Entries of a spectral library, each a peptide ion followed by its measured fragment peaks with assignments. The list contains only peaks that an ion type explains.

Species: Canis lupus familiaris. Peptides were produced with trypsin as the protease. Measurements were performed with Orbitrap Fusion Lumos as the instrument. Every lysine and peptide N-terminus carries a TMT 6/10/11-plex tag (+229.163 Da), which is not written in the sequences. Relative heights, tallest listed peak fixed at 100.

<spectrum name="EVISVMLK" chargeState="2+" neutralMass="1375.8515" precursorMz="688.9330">
<x>230.170 331.218 359.213 376.276 430.286 458.282 489.360 543.370 571.366 620.401 640.388 658.398 679.929 719.471 739.456 757.467 806.503 888.508 919.586 1001.594 1018.653</x>
<intensity>97 47 100 70 27 90 40 10 55 63 18 69 15 28 35 33 74 51 49 30 27</intensity>
<annotation>"tag ion" "a1" "b1" "y1" "a2" "b2" "y2" "a3" "b3" "y3" "b4-H2O" "b4" "precursor-H2O++" "y4" "b5-H2O" "b5" "y5" "b6" "y6" "b7" "y7"</annotation>
</spectrum>
Est. probability: 99%